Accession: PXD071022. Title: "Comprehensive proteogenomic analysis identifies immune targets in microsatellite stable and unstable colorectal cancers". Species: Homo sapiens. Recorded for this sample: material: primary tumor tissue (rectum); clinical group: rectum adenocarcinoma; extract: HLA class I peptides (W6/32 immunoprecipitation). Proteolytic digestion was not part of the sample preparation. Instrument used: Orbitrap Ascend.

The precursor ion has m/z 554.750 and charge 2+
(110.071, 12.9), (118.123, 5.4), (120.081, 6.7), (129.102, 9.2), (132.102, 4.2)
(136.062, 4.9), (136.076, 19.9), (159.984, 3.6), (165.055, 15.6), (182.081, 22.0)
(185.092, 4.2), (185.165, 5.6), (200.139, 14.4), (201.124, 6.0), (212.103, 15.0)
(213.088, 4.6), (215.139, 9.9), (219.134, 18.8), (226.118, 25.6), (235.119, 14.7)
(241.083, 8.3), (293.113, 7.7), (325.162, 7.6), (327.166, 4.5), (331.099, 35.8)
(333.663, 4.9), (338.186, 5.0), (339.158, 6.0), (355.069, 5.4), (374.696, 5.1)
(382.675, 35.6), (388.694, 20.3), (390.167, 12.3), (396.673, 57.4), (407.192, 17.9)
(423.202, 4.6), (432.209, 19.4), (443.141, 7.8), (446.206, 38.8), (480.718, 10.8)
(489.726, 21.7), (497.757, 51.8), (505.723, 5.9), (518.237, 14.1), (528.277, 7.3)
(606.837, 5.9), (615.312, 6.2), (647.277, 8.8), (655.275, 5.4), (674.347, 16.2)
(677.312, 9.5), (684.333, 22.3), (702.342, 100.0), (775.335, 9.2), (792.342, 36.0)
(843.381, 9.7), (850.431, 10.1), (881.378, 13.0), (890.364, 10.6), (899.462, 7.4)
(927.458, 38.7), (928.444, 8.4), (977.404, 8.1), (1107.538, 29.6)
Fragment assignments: imm(H) 110.07; y1 132.10; y2-H2O 201.12; y2 219.13; b2 235.12; b5 518.24; b6 647.28; b7 775.34; b8 890.36; b9 977.40
ID: HPGPEEQDSL
Chance of being right: 0.90
Mods: none; Theoretical neutral mass: 1107.4833 Da; Backbone bonds with an ion: 6 of 9; Protein: Histone-lysine N-methyltransferase 2B (KMT2B, Q9UMN6); Position in protein: 1061-1070; Stretches of unproven order: H1-P2, G3-E5